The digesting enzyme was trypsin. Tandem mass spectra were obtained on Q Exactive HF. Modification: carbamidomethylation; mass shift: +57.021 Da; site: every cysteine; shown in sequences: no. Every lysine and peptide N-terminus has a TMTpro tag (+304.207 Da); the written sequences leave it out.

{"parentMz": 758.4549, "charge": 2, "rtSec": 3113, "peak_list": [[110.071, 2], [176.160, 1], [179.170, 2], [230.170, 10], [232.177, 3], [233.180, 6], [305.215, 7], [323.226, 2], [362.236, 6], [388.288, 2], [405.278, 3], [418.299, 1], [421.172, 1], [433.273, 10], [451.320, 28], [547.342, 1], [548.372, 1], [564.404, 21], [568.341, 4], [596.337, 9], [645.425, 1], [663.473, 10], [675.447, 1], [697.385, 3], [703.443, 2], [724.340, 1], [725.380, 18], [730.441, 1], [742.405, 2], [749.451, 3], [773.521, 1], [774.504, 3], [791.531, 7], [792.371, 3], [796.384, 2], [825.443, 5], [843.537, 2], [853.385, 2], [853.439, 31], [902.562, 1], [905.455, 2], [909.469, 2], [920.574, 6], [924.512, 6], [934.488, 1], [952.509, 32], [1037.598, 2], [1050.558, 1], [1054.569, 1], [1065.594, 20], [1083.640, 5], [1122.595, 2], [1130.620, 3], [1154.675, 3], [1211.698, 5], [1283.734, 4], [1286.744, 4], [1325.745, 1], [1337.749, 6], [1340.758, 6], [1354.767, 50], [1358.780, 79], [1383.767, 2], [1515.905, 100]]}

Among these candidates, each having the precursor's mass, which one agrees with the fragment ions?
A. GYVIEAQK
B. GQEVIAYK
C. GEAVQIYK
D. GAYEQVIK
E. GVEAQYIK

Option D. Number of matched b and y ions: 4 for A, 4 for B, 4 for C, 14 for D and 6 for E.

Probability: 0.99
Fragment assignments:
1515.905	prec
952.509	b6
853.439	b5
451.320	y1
564.404	y2
1065.594	b7
725.380	b4
663.473	y3
433.273	b2
596.337	b3
791.531	y4
305.215	intact tag
920.574	y5
924.512	a6
362.236	b1
1083.640	y6
825.443	a5
568.341	a3
774.504	y4-NH3
1154.675	y7
749.451	prec-H2O++
697.385	a4
405.278	a2
1037.598	a7
773.521	y4-H2O
902.562	y5-H2O
934.488	b6-H2O
421.172	int(YEQ)